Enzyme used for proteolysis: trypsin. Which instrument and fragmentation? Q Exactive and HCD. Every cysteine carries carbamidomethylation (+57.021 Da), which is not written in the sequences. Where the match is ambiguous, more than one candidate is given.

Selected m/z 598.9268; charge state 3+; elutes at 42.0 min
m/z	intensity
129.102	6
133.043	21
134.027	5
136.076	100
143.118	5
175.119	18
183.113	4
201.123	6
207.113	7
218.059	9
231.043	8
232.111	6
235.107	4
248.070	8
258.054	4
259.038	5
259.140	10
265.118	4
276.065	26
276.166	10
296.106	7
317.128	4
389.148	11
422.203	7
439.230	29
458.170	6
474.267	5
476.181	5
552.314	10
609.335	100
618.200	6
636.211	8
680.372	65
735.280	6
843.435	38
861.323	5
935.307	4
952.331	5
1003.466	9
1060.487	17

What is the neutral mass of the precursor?
In daltons, 1793.759, from (m/z − 1.00728) × 3.

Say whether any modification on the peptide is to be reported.
Yes, the peptide is modified: deamidation on N2.

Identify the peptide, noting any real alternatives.
CN[Deamidated]LSCVGCYAGLYTR
Match probability: 0.99
Close rivals: none in contention

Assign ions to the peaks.
133.043 a1, 136.076 imm. Y, 175.119 y1, 183.113 LS-H2O internal, 201.123 LS internal, 207.113 YA-CO internal, 218.059 GC internal, 235.107 YA internal, 248.070 a2, 258.054 b2-H2O, 259.038 b2-NH3, 259.140 y2-NH3, 265.118 YT internal, 276.065 b2, 276.166 y2, 317.128 CVG internal, 389.148 b3, 422.203 y3-NH3, 439.230 y3, 458.170 b4-H2O, 476.181 b4, 552.314 y4, 609.335 y5, 618.200 b5-H2O, 636.211 b5, 680.372 y6, 735.280 b6, 843.435 y7, 935.307 b8-NH3, 952.331 b8, 1003.466 y8, 1060.487 y9

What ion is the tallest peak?
The ion at m/z 136.076 is imm. Y, corresponding to the immonium ion of tyrosine.